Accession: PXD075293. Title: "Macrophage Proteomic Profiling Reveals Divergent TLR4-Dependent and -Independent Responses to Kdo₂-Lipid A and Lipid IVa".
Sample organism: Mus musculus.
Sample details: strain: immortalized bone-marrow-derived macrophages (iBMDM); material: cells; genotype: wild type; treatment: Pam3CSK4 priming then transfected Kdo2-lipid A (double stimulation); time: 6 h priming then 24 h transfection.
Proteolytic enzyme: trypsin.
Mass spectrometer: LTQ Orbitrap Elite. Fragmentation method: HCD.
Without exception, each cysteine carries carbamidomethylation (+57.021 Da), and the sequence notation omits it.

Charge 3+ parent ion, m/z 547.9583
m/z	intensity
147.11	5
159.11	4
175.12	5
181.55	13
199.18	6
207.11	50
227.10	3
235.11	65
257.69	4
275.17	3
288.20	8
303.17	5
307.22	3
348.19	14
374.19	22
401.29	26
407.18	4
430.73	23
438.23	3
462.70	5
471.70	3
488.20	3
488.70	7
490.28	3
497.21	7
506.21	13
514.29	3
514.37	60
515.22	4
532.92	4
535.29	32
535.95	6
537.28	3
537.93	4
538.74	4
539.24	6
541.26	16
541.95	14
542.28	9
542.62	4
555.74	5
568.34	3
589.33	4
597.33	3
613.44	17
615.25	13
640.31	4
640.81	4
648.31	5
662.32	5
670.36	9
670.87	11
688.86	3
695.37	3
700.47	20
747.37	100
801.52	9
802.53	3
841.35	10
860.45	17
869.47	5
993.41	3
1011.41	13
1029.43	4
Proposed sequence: SFQHDPETSVLILR, confident, 99%
Chemical formula: C73H116N20O23
Calculated mass: 1640.8522 Da
Explained intensity: 48%
Backbone bonds with an ion: 9 of 13
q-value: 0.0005
Protein match: Neutral alpha-glucosidase AB (Ganab, Q8BHN3)
Location: 916-929
Species: Mus musculus
Order not shown by the fragments: S1-F2, Q3-D5, P6-E7
Annotation:
* 235.11 = b2
* 514.37 = y4
* 207.11 = a2
* 401.29 = y3
* 700.47 = y6
* 613.44 = y5
* 541.95 = parent-H2O^3
* 506.21 = b9-H2O^2
* 615.25 = b5
* 1011.41 = b9-H2O
* 841.35 = b7
* 801.52 = y7
* 288.20 = y2
* 175.12 = y1
* 462.70 = b8-H2O^2
* 555.74 = b10-H2O^2
* 515.22 = b9^2
* 1029.43 = b9
* 257.69 = y4^2
* 227.10 = PE internal
* 471.70 = b8^2
* 695.37 = y12-H2O^2
* 307.22 = y5^2